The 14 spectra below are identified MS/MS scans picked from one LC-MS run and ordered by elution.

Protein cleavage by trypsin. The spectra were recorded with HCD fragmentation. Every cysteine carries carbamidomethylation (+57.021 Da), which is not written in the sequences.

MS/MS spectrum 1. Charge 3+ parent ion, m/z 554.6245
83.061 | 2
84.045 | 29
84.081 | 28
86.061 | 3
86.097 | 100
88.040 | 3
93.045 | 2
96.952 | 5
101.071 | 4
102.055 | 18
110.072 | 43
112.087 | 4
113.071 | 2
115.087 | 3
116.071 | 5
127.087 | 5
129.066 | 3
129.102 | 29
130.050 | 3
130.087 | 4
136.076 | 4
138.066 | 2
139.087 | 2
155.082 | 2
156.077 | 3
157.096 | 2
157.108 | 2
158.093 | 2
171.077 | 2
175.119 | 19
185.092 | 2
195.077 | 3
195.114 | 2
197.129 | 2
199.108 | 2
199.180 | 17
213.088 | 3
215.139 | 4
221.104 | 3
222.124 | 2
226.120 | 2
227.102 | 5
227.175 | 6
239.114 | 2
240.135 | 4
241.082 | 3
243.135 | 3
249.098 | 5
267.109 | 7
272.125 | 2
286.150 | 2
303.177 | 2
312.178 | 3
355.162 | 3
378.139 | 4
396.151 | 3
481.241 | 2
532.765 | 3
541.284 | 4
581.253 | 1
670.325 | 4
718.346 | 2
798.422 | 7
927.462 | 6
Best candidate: ILLEEHEKETQHR (prob. 0.99)
Interpreted peaks: 84.045 = E-H2O immonium | 84.081 = K-NH3 immonium | 86.097 = L/I immonium | 101.071 = Q immonium | 102.055 = E immonium | 110.072 = H immonium | 112.087 = R-NH3 immonium | 157.108 = y1-H2O | 158.093 = y1-NH3 | 175.119 = y1 | 199.180 = a2 | 215.139 = internal-LE-CO | 227.175 = b2 | 239.114 = internal-EH-CO | 243.135 = internal-LE | 249.098 = internal-EH-H2O | 267.109 = internal-EH | 312.178 = y2 | 378.139 = internal-EEH-H2O | 396.151 = internal-EEH | 532.765 = y8²⁺ | 541.284 = y4 | 670.325 = y5 | 718.346 = y11²⁺ | 798.422 = y6 | 927.462 = y7

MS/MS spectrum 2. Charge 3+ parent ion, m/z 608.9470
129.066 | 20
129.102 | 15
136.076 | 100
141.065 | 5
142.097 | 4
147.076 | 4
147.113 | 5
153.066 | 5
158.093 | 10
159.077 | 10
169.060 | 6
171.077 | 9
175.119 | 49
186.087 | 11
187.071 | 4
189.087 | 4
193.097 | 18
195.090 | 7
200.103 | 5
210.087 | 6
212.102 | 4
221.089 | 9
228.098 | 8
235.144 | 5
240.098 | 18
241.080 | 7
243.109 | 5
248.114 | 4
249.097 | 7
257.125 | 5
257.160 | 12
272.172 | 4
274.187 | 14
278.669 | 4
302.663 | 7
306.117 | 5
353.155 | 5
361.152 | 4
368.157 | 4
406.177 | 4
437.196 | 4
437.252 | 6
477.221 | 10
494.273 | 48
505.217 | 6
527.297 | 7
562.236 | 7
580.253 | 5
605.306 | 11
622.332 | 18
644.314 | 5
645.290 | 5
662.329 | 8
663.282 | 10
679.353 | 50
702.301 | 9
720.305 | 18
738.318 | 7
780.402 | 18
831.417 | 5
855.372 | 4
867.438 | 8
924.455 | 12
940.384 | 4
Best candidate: EQQHGTGYGSTGQGYVR (prob. 0.99)
Interpreted peaks: 136.076 = Y immonium | 141.065 = internal-GT-H2O | 158.093 = y1-NH3 | 159.077 = internal-GT | 171.077 = internal-ST-H2O | 175.119 = y1 | 186.087 = internal-GQ | 189.087 = internal-ST | 240.098 = b2-H2O | 241.080 = b2-NH3 | 243.109 = internal-GQG | 257.125 = internal-QQ | 257.160 = y2-NH3 | 274.187 = y2 | 353.155 = internal-HGTG | 361.152 = b7-NH3²⁺ | 368.157 = b3-H2O | 437.252 = y3 | 494.273 = y4 | 505.217 = b4-H2O | 562.236 = b5-H2O | 580.253 = b5 | 605.306 = y5-NH3 | 622.332 = y5 | 662.329 = y6-NH3 | 663.282 = b6-H2O | 679.353 = y6 | 720.305 = b7-H2O | 738.318 = b7 | 780.402 = y7 | 867.438 = y8 | 924.455 = y9 | 940.384 = b9-H2O

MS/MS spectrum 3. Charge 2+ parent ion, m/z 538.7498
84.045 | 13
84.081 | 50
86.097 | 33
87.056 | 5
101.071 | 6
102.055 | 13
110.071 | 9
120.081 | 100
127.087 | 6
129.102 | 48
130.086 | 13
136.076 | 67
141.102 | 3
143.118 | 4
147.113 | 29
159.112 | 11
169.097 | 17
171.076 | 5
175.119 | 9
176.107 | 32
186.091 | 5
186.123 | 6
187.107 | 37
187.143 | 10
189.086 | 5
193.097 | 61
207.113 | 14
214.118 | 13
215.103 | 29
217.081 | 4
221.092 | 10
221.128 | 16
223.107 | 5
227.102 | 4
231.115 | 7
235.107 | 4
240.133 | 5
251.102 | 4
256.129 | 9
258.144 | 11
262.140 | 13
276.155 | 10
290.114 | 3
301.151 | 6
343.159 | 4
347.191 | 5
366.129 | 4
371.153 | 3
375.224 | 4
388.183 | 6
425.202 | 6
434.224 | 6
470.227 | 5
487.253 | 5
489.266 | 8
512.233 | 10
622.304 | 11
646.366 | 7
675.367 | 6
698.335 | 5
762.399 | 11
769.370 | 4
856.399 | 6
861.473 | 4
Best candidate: GYSFSTSAEK (prob. 0.99)
Interpreted peaks: 84.045 = E-H2O immonium | 84.081 = K-NH3 immonium | 102.055 = E immonium | 120.081 = F immonium | 129.102 = y1-H2O | 130.086 = y1-NH3 | 136.076 = Y immonium | 147.113 = y1 | 193.097 = a2 | 221.092 = b2 | 258.144 = y2-H2O | 276.155 = y2 | 290.114 = b3-H2O | 347.191 = y3 | 434.224 = y4 | 622.304 = y6 | 769.370 = y7 | 856.399 = y8
Probable co-eluting peptide: VDVSSVNVEK (2+), giving 215.103 = b2 | 375.224 = y3 | 489.266 = y4 | 675.367 = y6 | 762.399 = y7

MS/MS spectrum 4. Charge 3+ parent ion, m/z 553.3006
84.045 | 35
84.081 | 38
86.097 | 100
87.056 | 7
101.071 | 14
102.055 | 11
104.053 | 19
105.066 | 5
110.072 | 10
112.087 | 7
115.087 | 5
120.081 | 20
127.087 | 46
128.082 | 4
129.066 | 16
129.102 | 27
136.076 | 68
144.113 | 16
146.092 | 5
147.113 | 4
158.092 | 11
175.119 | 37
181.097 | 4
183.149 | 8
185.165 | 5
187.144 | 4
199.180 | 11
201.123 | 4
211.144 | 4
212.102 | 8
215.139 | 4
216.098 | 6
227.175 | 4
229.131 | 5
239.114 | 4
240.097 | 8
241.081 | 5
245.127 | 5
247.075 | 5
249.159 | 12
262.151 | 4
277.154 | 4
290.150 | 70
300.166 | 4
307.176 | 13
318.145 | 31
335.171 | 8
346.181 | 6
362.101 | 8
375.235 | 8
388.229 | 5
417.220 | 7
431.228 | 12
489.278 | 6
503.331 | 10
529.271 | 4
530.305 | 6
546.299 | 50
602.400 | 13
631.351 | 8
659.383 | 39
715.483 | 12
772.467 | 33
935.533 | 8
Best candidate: QQSQEENVIVKLSR (prob. 0.90)
Interpreted peaks: 84.045 = E-H2O immonium | 84.081 = K-NH3 immonium | 86.097 = L/I immonium | 87.056 = N immonium | 101.071 = a1 | 102.055 = E immonium | 112.087 = R-NH3 immonium | 158.092 = y1-NH3 | 175.119 = y1 | 229.131 = a2 | 239.114 = b2-H2O | 240.097 = b2-NH3 | 245.127 = y2-NH3 | 262.151 = y2 | 375.235 = y3 | 503.331 = y4 | 602.400 = y5 | 715.483 = y6

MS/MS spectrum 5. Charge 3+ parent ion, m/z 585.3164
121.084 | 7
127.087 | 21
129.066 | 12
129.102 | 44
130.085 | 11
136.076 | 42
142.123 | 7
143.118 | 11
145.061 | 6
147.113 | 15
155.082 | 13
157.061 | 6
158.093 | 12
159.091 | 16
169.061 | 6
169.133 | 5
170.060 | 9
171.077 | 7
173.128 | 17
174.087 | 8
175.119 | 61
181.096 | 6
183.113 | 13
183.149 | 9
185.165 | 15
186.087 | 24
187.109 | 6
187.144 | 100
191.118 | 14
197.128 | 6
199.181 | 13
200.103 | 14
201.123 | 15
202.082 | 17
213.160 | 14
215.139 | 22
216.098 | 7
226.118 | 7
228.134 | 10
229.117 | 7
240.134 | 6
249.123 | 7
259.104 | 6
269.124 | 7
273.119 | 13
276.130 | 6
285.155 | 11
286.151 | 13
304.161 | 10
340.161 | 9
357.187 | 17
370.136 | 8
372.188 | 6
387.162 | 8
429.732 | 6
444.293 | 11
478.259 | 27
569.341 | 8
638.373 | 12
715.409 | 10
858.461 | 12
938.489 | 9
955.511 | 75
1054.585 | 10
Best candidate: TLNSGQVVPGYGHGVLR (prob. 0.90)
Interpreted peaks: 127.087 = internal-PG-CO | 136.076 = Y immonium | 145.061 = internal-SG | 155.082 = internal-PG | 158.093 = y1-NH3 | 174.087 = internal-NS-CO | 175.119 = y1 | 185.165 = internal-VL-CO | 186.087 = internal-GQ | 187.144 = a2 | 197.128 = b2-H2O | 202.082 = internal-NS | 213.160 = internal-VL | 215.139 = b2 | 228.134 = internal-LN | 259.104 = internal-NSG | 273.119 = internal-SGQ | 285.155 = internal-GQV | 372.188 = internal-LNSG | 387.162 = internal-NSGQ | 429.732 = y8²⁺ | 444.293 = y4 | 478.259 = y9²⁺ | 638.373 = y6 | 858.461 = y8 | 938.489 = y9-NH3 | 955.511 = y9 | 1054.585 = y10

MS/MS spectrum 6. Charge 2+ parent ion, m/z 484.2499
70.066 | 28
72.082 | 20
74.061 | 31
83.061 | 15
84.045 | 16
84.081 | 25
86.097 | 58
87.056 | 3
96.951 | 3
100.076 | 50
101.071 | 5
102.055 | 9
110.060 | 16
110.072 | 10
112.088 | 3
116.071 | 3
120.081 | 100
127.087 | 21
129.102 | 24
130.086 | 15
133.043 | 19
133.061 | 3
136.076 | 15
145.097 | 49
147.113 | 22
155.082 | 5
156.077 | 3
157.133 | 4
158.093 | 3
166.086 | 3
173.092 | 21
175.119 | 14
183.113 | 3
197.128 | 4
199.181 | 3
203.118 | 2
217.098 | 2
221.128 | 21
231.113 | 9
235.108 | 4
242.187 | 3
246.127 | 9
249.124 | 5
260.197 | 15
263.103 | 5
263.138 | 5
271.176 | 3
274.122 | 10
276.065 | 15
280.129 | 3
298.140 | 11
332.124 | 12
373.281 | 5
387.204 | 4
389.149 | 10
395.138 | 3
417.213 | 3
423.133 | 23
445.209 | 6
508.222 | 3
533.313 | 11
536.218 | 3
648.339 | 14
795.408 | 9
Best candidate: ATFDCLLK (prob. 0.99)
Interpreted peaks: 74.061 = T immonium | 84.081 = K-NH3 immonium | 86.097 = L/I immonium | 120.081 = F immonium | 129.102 = y1-H2O | 130.086 = y1-NH3 | 133.043 = C(cam) immonium | 145.097 = a2 | 147.113 = y1 | 155.082 = b2-H2O | 173.092 = b2 | 242.187 = y2-H2O | 260.197 = y2 | 373.281 = y3 | 387.204 = internal-CLL | 389.149 = internal-DCL | 423.133 = internal-FDC | 533.313 = y4 | 536.218 = internal-FDCL | 648.339 = y5 | 795.408 = y6

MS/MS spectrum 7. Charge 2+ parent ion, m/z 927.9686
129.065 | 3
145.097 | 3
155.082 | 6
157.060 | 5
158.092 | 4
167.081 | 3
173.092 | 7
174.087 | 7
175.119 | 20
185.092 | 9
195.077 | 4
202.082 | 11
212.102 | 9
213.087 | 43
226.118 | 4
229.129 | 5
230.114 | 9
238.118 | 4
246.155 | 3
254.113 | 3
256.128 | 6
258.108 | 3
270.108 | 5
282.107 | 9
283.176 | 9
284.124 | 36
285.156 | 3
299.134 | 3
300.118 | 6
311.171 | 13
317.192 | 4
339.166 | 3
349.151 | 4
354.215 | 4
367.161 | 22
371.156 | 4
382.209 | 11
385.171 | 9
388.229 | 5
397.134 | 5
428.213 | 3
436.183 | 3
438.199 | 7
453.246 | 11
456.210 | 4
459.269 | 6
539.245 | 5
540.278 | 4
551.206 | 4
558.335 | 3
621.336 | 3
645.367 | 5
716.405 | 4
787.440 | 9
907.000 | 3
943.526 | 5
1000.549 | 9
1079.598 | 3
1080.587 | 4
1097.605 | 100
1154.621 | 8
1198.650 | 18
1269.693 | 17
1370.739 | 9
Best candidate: NSPDATATPGGVAASVAAAAR (prob. 0.99)
Interpreted peaks: 145.097 = internal-AT-CO | 155.082 = internal-PG | 158.092 = y1-NH3 | 167.081 = internal-SP-H2O | 173.092 = internal-AT | 174.087 = a2 | 175.119 = y1 | 185.092 = internal-SP | 202.082 = b2 | 212.102 = internal-PGG | 213.087 = internal-PD | 229.129 = y2-NH3 | 230.114 = internal-AAS | 238.118 = internal-TPG-H2O | 246.155 = y2 | 256.128 = internal-TPG | 282.107 = b3-NH3 | 284.124 = internal-PDA | 285.156 = internal-GGVA | 299.134 = b3 | 300.118 = internal-SPD | 311.171 = internal-PGGV | 317.192 = y3 | 371.156 = internal-SPDA | 382.209 = internal-PGGVA | 385.171 = internal-PDAT | 388.229 = y4 | 397.134 = b4-NH3 | 453.246 = internal-PGGVAA | 456.210 = internal-PDATA | 459.269 = y5 | 558.335 = y6 | 645.367 = y7 | 716.405 = y8 | 787.440 = y9 | 943.526 = y11 | 1000.549 = y12 | 1079.598 = y13-H2O | 1080.587 = y13-NH3 | 1097.605 = y13 | 1198.650 = y14 | 1269.693 = y15 | 1370.739 = y16

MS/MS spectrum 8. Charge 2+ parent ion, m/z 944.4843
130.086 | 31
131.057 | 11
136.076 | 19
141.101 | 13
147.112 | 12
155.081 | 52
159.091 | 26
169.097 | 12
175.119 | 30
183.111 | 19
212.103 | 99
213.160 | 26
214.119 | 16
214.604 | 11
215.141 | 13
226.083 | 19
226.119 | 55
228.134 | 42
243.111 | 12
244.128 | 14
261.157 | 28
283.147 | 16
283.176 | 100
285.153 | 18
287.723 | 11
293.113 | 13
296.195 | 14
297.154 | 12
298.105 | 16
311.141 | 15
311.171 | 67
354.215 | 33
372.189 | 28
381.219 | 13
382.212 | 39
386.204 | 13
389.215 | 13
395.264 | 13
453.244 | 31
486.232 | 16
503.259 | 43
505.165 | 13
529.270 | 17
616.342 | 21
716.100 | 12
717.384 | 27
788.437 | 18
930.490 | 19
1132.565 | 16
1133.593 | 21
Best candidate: TTPGGVAATMAAAATLNQNK (prob. 0.90)
Interpreted peaks: 130.086 = y1-NH3 | 147.112 = y1 | 212.103 = internal-PGG | 214.119 = internal-GGV | 228.134 = internal-GVA | 244.128 = y2-NH3 | 261.157 = y2 | 311.171 = internal-PGGV | 372.189 = y3-NH3 | 382.212 = internal-PGGVA | 389.215 = y3 | 453.244 = internal-PGGVAA | 486.232 = y4-NH3 | 503.259 = y4 | 616.342 = y5 | 717.384 = y6 | 788.437 = y7 | 930.490 = y9 | 1132.565 = y11

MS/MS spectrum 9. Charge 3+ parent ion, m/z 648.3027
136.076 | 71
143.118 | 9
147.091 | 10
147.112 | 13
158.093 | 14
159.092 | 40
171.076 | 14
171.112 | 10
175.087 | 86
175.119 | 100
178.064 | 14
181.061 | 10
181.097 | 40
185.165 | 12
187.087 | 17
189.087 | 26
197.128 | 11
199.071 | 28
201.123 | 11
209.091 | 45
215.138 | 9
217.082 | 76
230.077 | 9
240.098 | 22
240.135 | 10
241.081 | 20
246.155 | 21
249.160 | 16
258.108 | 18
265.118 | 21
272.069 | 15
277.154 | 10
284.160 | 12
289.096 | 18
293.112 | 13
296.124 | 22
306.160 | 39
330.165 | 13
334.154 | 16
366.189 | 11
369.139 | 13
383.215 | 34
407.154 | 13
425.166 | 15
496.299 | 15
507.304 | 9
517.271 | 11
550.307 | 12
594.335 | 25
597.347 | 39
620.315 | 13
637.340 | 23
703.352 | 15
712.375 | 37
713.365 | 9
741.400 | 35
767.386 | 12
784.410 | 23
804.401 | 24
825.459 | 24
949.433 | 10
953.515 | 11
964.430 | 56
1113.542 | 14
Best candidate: [-17.0265]-QPSELYECQLDTIHAR (prob. 0.99)
Interpreted peaks: 136.076 = Y immonium | 158.093 = y1-NH3 | 175.119 = y1 | 181.097 = a2 | 209.091 = b2 | 246.155 = y2 | 296.124 = b3 | 330.165 = internal-SEL | 366.189 = y3-NH3 | 383.215 = y3 | 407.154 = b4-H2O | 425.166 = b4 | 496.299 = y4 | 597.347 = y5 | 712.375 = y6 | 825.459 = y7 | 953.515 = y8 | 1113.542 = y9
Probable co-eluting peptide: FWCTWQVDR (2+), giving 334.154 = b2 | 517.271 = y4 | 703.352 = y5 | 804.401 = y6 | 964.430 = y7

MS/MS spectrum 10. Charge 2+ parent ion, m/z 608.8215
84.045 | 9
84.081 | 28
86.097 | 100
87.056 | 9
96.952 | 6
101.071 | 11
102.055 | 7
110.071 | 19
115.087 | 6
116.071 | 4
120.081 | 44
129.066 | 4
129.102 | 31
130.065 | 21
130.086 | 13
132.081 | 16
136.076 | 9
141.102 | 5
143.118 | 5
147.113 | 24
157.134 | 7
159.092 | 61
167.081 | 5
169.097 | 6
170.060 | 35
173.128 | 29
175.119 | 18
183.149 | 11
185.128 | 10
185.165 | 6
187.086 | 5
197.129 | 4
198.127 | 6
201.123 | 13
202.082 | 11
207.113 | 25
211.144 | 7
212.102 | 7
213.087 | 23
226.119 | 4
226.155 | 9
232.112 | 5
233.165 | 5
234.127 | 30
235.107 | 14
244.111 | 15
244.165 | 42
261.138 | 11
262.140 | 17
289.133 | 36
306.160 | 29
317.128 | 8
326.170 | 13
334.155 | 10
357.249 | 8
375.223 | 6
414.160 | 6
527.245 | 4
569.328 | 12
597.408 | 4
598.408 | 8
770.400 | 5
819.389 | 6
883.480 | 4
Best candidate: WFISNPDLPK (prob. 0.99)
Interpreted peaks: 84.081 = K-NH3 immonium | 86.097 = L/I immonium | 87.056 = N immonium | 120.081 = F immonium | 129.102 = y1-H2O | 130.086 = y1-NH3 | 147.113 = y1 | 159.092 = W immonium | 226.155 = y2-H2O | 244.165 = y2 | 306.160 = a2 | 326.170 = internal-PDL | 334.155 = b2 | 357.249 = y3 | 414.160 = internal-SNPD | 569.328 = y5 | 770.400 = y7 | 883.480 = y8

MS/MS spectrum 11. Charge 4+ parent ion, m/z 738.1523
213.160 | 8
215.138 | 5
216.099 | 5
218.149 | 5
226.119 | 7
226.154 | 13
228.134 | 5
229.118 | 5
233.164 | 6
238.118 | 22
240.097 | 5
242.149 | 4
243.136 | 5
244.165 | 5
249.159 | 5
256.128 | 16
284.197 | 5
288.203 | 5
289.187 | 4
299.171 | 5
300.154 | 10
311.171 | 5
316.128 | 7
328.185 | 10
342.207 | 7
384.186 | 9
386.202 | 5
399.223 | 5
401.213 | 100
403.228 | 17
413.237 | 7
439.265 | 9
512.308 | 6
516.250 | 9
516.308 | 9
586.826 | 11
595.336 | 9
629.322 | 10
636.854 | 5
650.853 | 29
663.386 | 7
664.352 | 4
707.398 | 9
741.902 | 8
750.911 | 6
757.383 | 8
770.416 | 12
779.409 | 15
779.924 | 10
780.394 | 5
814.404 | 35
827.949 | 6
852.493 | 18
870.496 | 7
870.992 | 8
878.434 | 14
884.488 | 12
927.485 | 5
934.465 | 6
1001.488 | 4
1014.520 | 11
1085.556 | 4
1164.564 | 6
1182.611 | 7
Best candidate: KPGPDIILSHNQLSGPIPASLGQIDPER (prob. 0.99)
Interpreted peaks: 226.154 = b2 | 229.118 = internal-DI | 238.118 = internal-PAS-H2O | 242.149 = internal-QL | 256.128 = internal-PAS | 299.171 = internal-LGQ | 384.186 = y3-NH3 | 386.202 = internal-QLSG | 401.213 = y3 | 586.826 = b11²⁺ | 629.322 = y5 | 650.853 = b12²⁺ | 707.398 = b13²⁺ | 741.902 = b14-H2O²⁺ | 750.911 = b14²⁺ | 757.383 = y6 | 770.416 = b15-H2O²⁺ | 814.404 = y7 | 827.949 = b16²⁺ | 884.488 = b17²⁺ | 927.485 = y8 | 1014.520 = y9 | 1085.556 = y10 | 1182.611 = y11

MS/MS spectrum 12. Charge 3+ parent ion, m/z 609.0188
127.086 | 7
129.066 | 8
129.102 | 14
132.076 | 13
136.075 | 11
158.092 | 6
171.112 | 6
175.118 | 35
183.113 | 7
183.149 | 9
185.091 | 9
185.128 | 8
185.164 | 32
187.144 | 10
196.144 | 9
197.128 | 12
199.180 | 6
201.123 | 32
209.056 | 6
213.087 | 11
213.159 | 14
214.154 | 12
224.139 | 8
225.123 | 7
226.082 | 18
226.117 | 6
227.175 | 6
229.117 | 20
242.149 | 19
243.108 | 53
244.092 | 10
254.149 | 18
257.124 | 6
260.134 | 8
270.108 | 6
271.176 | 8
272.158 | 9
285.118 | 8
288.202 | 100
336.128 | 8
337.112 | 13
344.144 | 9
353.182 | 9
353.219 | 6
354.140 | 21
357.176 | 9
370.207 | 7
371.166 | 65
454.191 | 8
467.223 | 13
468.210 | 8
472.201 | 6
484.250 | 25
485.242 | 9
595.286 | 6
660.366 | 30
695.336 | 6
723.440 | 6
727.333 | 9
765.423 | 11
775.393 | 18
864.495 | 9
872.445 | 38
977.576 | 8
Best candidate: VIGTLLGSVLPDGTVDIR (prob. 0.90)
Interpreted peaks: 158.092 = y1-NH3 | 175.118 = y1 | 185.164 = a2 | 213.159 = b2 | 254.149 = internal-IGT-H2O | 270.108 = internal-PDG | 271.176 = y2-NH3 | 272.158 = internal-IGT | 288.202 = y2 | 353.219 = b4-H2O | 660.366 = y6 | 723.440 = b8-H2O | 775.393 = y7 | 872.445 = y8

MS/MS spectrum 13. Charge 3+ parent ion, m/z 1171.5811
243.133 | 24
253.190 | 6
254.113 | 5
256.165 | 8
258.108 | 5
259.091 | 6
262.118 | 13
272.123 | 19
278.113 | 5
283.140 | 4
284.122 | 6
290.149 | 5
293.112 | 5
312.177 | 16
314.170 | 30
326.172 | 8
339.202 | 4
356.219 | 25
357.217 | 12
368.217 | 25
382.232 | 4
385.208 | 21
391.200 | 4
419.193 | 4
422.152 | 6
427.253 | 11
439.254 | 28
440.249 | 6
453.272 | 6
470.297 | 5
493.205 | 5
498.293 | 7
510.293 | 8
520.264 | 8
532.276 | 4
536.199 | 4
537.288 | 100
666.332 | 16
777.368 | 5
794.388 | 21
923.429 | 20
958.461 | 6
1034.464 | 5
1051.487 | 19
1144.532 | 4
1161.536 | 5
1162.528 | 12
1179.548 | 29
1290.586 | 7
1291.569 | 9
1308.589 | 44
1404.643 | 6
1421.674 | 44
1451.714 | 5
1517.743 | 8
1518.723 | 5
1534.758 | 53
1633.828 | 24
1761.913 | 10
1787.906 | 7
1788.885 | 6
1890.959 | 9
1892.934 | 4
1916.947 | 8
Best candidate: NILEAAFNTNYEEIEKVLLEQQEQEPQHR (prob. 0.90)
Interpreted peaks: 243.133 = internal-LE | 254.113 = internal-EAA-H2O | 258.108 = internal-EQ | 259.091 = internal-EE | 262.118 = internal-FN | 272.123 = internal-EAA | 278.113 = internal-NY | 290.149 = internal-AAF | 293.112 = internal-YE | 312.177 = y2 | 314.170 = internal-LEA | 356.219 = internal-ILE | 385.208 = internal-LEAA | 419.193 = internal-EAAF | 422.152 = internal-YEE | 427.253 = internal-ILEA | 470.297 = internal-IEKV | 493.205 = internal-NTNY | 520.264 = y4-NH3 | 536.199 = internal-NYEE | 537.288 = y4 | 666.332 = y5 | 777.368 = y6-NH3 | 794.388 = y6 | 923.429 = y7 | 1034.464 = y8-NH3 | 1051.487 = y8 | 1161.536 = y9-H2O | 1162.528 = y9-NH3 | 1179.548 = y9 | 1290.586 = y10-H2O | 1291.569 = y10-NH3 | 1308.589 = y10 | 1404.643 = y11-NH3 | 1421.674 = y11 | 1517.743 = y12-NH3 | 1534.758 = y12 | 1633.828 = y13 | 1761.913 = y14 | 1890.959 = y15

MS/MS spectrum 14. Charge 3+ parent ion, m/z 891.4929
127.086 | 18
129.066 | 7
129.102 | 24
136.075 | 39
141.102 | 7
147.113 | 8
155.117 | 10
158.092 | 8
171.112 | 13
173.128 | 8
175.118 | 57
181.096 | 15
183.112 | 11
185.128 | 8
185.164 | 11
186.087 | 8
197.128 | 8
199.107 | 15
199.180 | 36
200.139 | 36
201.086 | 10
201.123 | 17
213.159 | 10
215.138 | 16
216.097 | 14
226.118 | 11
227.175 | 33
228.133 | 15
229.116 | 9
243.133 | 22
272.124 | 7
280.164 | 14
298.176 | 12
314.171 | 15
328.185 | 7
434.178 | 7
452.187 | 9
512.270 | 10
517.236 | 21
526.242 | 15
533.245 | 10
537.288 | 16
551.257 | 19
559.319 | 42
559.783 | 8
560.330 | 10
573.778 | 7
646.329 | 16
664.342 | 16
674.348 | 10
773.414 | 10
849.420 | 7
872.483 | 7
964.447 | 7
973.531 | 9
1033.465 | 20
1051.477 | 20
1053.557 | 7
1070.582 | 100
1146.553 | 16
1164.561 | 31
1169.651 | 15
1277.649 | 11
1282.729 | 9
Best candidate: EAGGHVIGQDSLILLVPTVVDLVGDR (prob. 0.99)
Interpreted peaks: 129.066 = internal-AG | 158.092 = y1-NH3 | 171.112 = internal-IG | 173.128 = internal-SL-CO | 175.118 = y1 | 181.096 = internal-PT-H2O | 183.112 = internal-SL-H2O | 185.164 = internal-VI-CO | 186.087 = internal-GQ | 197.128 = internal-VP | 199.107 = internal-PT | 199.180 = internal-LI-CO | 201.086 = b2 | 201.123 = internal-SL | 213.159 = internal-VI | 227.175 = internal-LI | 229.116 = internal-DL | 272.124 = internal-VGD | 280.164 = y5²⁺ | 298.176 = internal-VPT | 314.171 = internal-VVD | 328.185 = internal-VDL | 434.178 = b5-H2O | 452.187 = b5 | 512.270 = internal-PTVVD | 517.236 = b11-H2O²⁺ | 526.242 = b11²⁺ | 533.245 = b6-H2O | 551.257 = b6 | 559.319 = y5 | 573.778 = b12-H2O²⁺ | 646.329 = b7-H2O | 664.342 = b7 | 674.348 = y6 | 773.414 = y7 | 849.420 = b9 | 872.483 = y8 | 964.447 = b10 | 973.531 = y9 | 1033.465 = b11-H2O | 1051.477 = b11 | 1053.557 = y10-NH3 | 1070.582 = y10 | 1146.553 = b12-H2O | 1164.561 = b12 | 1169.651 = y11 | 1277.649 = b13 | 1282.729 = y12